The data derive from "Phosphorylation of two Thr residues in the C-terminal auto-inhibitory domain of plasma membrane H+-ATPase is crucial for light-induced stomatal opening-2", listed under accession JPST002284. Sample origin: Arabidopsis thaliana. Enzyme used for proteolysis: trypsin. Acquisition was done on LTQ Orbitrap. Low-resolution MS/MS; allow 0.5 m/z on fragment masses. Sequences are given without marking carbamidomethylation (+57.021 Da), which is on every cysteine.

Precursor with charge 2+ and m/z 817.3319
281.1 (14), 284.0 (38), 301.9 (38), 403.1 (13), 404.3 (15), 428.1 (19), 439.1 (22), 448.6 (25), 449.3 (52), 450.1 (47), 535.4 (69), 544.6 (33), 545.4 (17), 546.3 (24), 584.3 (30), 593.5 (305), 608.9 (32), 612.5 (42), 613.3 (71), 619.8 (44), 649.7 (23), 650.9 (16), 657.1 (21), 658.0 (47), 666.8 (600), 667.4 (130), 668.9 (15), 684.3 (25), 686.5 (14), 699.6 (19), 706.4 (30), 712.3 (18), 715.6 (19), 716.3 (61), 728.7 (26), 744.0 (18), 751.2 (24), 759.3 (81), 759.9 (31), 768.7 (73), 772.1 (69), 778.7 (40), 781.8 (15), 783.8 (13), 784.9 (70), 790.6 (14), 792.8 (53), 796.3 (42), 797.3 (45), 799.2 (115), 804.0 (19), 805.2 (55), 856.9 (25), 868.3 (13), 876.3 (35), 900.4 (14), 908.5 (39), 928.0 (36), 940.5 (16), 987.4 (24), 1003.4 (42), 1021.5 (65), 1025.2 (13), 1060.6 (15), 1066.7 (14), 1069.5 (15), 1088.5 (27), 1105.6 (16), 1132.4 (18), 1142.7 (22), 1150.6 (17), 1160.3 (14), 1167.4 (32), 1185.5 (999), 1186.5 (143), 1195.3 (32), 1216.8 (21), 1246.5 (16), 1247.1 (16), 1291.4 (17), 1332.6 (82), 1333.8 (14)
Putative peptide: DSVFPCDSLSSS[Phospho]PR (prob. 90%)
Modified residues: phosphorylation on S12
Molecular formula: C64H101N18O28PS
Theoretical neutral mass: 1632.6491 Da
Precursor mass error: +0.1 ppm
Matched intensity: 55%
Bond coverage: 8 of 13
Neutral mass: 1632.649 Da
Residues the ladder does not order: S2-V3, D7-S8, S12-R14
Interpreted peaks:
439.1  y(3)
449.3  b(4)
546.3  b(5)
593.5  y(10)(2+)
613.3  y(5)
666.8  y(11)(2+)
706.4  b(6)
759.9  y(13)(2+)
796.3  y(7)-NH3
908.5  b(8)
1003.4  b(9)-H2O
1021.5  b(9)
1088.5  y(9)
1185.5  y(10)
1186.5  y(10) 13C
1332.6  y(11)